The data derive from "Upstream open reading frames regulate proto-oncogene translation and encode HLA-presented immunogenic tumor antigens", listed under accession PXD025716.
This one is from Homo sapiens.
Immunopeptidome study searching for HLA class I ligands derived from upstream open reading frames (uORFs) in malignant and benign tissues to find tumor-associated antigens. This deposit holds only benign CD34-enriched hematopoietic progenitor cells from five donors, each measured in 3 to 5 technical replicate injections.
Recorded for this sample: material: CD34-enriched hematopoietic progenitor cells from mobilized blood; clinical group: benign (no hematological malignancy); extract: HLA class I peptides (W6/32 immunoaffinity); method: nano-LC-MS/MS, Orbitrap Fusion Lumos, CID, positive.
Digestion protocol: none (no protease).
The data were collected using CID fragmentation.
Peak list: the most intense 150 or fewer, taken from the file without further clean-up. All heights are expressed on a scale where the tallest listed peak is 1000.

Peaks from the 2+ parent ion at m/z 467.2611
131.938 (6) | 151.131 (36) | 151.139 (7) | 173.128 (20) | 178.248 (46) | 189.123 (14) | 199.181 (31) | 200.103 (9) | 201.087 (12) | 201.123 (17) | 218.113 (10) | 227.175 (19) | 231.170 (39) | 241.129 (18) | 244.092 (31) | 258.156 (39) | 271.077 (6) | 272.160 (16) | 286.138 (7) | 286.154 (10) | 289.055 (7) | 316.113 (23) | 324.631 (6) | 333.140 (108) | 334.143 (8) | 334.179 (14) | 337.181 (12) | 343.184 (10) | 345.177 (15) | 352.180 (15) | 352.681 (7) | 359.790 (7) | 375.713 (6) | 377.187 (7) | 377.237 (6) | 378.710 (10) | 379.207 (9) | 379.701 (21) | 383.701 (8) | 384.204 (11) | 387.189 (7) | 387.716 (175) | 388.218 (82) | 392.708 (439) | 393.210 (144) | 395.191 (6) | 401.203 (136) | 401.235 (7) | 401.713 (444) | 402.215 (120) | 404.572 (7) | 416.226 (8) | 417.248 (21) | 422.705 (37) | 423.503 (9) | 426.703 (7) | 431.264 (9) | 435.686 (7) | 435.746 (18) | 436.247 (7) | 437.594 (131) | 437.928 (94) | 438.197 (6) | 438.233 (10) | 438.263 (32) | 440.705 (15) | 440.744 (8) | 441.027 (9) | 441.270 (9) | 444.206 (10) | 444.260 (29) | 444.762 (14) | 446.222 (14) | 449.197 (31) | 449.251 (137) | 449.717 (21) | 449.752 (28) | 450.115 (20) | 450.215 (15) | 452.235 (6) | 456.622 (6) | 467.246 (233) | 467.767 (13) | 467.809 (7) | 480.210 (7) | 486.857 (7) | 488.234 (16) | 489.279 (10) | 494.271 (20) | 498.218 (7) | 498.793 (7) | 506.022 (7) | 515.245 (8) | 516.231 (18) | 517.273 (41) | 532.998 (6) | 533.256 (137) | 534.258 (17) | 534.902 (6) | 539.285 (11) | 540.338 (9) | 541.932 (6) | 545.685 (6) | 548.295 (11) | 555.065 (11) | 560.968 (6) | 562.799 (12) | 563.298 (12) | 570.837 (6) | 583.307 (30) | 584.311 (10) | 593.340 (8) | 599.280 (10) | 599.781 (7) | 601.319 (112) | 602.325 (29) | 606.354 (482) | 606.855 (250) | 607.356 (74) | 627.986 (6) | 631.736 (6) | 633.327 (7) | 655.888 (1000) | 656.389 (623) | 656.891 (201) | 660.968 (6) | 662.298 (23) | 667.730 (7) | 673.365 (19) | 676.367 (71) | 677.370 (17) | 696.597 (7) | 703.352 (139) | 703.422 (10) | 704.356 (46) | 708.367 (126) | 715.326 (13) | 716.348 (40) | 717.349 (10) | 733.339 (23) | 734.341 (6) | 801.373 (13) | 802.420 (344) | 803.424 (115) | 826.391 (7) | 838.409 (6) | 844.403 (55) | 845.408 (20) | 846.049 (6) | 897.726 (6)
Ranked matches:
* TRTGTWVL, secure
PTMs: none
Molecular formula: C42H68N12O12
Calculated mass: 932.5080 Da
Precursor mass error: -0.3 ppm
Explained intensity: 27%
Cleavages seen: 5 of 7
Protein match: Dimethylaniline monooxygenase [N-oxide-forming] 4 (FMO4, P31512)
Protein positions: 214-221
Neutral mass: 932.508 Da
Residues whose order the peaks leave open: T1-R2, T3-G4
Fragment matches: y2 +VL = 231.17, y3 +W = 417.25, y6 +TGT = 676.37, b2 +TR = 258.16, b4 +TG = 416.23, b5 +T = 517.27, b6 +W = 703.35, b6^2+ = 352.18, b7 +V = 802.42, b7^2+ = 401.71, b2-NH3 = 241.13, b4-NH3^2+ = 200.10, b7-H2O^2+ = 392.71, a5 = 489.28, b6^2+ 13C = 352.68, b7-H2O^2+ 13C = 393.21, b7^2+ 13C = 402.22, y6 13C = 677.37, b6 13C = 704.36, b7 13C = 803.42